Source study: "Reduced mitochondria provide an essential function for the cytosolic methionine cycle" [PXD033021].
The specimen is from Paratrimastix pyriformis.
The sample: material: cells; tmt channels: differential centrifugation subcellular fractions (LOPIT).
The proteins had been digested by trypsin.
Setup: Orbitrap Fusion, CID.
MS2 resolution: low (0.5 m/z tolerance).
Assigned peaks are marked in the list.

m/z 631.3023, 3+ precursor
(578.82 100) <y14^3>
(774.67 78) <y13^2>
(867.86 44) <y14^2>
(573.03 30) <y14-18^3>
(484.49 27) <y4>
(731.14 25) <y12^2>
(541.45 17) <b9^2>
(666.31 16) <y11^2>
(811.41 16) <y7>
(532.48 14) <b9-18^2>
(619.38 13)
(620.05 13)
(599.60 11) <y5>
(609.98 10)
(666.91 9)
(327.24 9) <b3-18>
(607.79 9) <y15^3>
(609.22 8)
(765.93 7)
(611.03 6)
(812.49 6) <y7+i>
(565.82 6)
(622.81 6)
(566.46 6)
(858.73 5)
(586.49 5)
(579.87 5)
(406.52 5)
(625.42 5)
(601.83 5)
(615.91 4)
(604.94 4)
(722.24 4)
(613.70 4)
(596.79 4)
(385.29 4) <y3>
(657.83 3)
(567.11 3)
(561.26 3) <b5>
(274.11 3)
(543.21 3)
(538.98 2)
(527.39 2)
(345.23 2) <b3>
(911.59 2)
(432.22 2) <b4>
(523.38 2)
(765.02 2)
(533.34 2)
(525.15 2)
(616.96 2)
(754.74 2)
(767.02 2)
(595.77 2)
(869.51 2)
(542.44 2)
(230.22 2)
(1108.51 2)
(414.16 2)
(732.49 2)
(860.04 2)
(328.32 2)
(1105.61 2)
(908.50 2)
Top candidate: ASWSENSYRPDDVPLR - 99%
PTMs: none; Elemental formula: C82H122N24O28; Bond coverage: 9 of 15; Source protein: CRE-TAG-53 protein (PAPYR_2922, A0ABQ8UND7); Organism: Paratrimastix pyriformis; Neutral mass: 1890.885 Da; Order taken from the database: N6-R9, P10-D11, P14-R16